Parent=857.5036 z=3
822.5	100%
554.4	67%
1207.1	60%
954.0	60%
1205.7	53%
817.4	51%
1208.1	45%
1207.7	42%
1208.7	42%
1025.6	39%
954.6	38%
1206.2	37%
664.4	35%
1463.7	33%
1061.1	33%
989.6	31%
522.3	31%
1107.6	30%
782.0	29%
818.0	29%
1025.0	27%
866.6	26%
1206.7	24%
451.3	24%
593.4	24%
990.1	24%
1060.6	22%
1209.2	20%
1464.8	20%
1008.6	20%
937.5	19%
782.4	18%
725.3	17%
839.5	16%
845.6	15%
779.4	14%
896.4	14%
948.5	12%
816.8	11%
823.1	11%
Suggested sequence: [+304.2071]-QELK[+304.2071]PGTSLAASDAAAK[+304.2071] (0.99)
Modified residues: a TMTpro tag on the N-terminus, a TMTpro tag on K4 and a TMTpro tag on K17; Formula: C94[13C]21H195N23[15N]6O35; Calculated monoisotopic mass: 2569.4897 Da; Mass error: -0.3 ppm; Intensity explained: 48%; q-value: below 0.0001; Organism: Streptomyces formicae; Neutral mass: 2569.489 Da; Residues whose order the peaks leave open: Q1-L3, P5-S8
Peak annotations:
554.4: b4++
954.0: b13++
817.4: b10++
664.4: y4
1463.7: y13
989.6: b14++
522.3: y2
1107.6: b4
782.0: b9++
1025.0: b15++
866.6: y6
451.3: y1
593.4: y3
1060.6: b16++ or y16-H2O++
1464.8: y13 isotope
1008.6: y8
937.5: y7
725.3: b8++
779.4: y5
896.4: b12++
948.5: y14++

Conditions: The sample was prepared from Streptomyces formicae. Sample details: material: whole-cell biomass; medium: SFM agar; time: 5 days growth. Protein cleavage by trypsin. Measured on Orbitrap Eclipse (CID). Fragment m/z values are accurate only to about 0.5.